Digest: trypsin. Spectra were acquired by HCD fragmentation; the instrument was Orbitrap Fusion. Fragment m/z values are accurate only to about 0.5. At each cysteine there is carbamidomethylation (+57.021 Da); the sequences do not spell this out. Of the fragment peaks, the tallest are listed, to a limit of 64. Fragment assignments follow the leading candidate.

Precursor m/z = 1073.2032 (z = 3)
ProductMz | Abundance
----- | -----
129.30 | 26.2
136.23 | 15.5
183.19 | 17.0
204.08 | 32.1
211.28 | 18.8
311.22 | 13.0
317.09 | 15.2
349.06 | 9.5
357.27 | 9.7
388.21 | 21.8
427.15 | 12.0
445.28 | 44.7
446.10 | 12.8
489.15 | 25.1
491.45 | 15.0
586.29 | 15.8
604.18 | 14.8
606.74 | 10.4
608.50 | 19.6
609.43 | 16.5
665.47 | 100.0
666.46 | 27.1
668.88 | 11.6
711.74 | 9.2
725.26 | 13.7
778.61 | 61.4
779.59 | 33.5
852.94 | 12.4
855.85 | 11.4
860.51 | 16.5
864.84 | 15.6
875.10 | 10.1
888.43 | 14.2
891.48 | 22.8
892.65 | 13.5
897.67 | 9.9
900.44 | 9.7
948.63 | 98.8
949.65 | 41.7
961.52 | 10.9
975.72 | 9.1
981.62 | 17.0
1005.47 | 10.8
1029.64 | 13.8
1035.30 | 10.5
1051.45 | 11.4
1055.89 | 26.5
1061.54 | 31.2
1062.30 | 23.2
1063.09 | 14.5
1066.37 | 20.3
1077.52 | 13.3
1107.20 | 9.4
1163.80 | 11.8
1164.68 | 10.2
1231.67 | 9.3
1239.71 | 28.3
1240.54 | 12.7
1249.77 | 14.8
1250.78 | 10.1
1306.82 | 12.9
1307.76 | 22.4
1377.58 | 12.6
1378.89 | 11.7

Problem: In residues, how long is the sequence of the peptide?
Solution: It contains 29 residues.

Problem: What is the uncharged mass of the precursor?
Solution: 3216.588 Da; that is (m/z − 1.00728) times 3.

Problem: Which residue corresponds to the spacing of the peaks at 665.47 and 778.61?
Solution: The match is leucine or isoleucine (L/I): gap 113.14, residue mass 113.08.

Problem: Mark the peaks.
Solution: 136.23 -> immonium Y | 204.08 -> y2 | 317.09 -> y3 | 388.21 -> y4 | 445.28 -> y5 | 446.10 -> y5 isotope | 491.45 -> b4 | 608.50 -> y6 | 665.47 -> y7 | 666.46 -> y7 isotope | 668.88 -> b10++ | 778.61 -> y8 | 779.59 -> y8 isotope | 891.48 -> y9 | 892.65 -> y9 isotope | 948.63 -> y10 | 949.65 -> y10 isotope | 961.52 -> b7 | 1061.54 -> y11 | 1231.67 -> y13-H2O | 1239.71 -> b9 | 1240.54 -> b9 isotope | 1249.77 -> y13 | 1250.78 -> y13 isotope | 1306.82 -> y14

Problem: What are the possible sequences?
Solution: SKQFCYFDYPIYDIAGSTLGIIGYGALGK (almost certain, 99%)